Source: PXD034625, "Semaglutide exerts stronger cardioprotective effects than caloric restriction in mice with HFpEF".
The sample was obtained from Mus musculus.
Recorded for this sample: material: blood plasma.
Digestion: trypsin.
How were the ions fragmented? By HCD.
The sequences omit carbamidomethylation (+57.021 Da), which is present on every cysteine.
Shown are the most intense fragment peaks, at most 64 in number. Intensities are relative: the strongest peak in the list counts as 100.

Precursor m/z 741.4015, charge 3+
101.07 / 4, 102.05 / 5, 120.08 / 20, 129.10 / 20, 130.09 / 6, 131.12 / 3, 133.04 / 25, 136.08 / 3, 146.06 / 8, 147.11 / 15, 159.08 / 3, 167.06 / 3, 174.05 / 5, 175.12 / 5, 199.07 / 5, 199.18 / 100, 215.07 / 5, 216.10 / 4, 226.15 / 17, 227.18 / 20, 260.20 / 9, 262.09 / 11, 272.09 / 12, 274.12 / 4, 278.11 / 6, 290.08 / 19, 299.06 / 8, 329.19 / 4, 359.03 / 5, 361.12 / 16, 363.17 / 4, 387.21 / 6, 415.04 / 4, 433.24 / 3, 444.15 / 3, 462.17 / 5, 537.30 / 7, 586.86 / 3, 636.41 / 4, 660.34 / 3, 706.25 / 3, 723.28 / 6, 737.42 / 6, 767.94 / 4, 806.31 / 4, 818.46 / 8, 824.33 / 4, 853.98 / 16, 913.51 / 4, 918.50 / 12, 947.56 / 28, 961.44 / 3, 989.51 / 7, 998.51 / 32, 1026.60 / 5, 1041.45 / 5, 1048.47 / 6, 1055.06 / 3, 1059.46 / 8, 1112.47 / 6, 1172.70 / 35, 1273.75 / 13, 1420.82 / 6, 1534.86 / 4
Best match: LICEATNFTPKPITVSW(+3.99)LK (probable)
Calculated mass: 2221.1817 Da
Precursor error: +0.4 ppm
Bonds covered: 14 of 18
Source protein: Immunoglobulin heavy constant mu (Ighm, P01872)
Location: 133-151
Species: Mus musculus
Peak annotations:
101.07 / 4 = none, 102.05 / 5 = imm. E, 120.08 / 20 = imm. F, 129.10 / 20 = y1-H2O, 130.09 / 6 = y1-NH3, 131.12 / 3 = none, 133.04 / 25 = imm. C(cam), 136.08 / 3 = none, 146.06 / 8 = none, 147.11 / 15 = y1, 159.08 / 3 = none, 167.06 / 3 = none, 174.05 / 5 = none, 175.12 / 5 = none, 199.07 / 5 = none, 199.18 / 100 = a2, 215.07 / 5 = none, 216.10 / 4 = internal-TN, 226.15 / 17 = internal-PK, 227.18 / 20 = b2, 260.20 / 9 = y2, 262.09 / 11 = internal-CE-CO, 272.09 / 12 = none, 274.12 / 4 = internal-IC, 278.11 / 6 = internal-SW(+3.99), 290.08 / 19 = internal-CE, 299.06 / 8 = none, 329.19 / 4 = none, 359.03 / 5 = none, 361.12 / 16 = internal-CEA, 363.17 / 4 = internal-TNF, 387.21 / 6 = b3, 415.04 / 4 = none, 433.24 / 3 = y3-NH3, 444.15 / 3 = none, 462.17 / 5 = internal-CEAT, 537.30 / 7 = y4, 586.86 / 3 = y10²⁺, 636.41 / 4 = internal-PKPITV, 660.34 / 3 = none, 706.25 / 3 = none, 723.28 / 6 = none, 737.42 / 6 = y6, 767.94 / 4 = y13²⁺, 806.31 / 4 = none, 818.46 / 8 = y14²⁺, 824.33 / 4 = none, 853.98 / 16 = y15²⁺, 913.51 / 4 = none, 918.50 / 12 = y16²⁺, 947.56 / 28 = y8, 961.44 / 3 = none, 989.51 / 7 = y17-H2O²⁺, 998.51 / 32 = y17²⁺, 1026.60 / 5 = none, 1041.45 / 5 = none, 1048.47 / 6 = none, 1055.06 / 3 = y18²⁺, 1059.46 / 8 = none, 1112.47 / 6 = none, 1172.70 / 35 = y10, 1273.75 / 13 = y11, 1420.82 / 6 = y12, 1534.86 / 4 = y13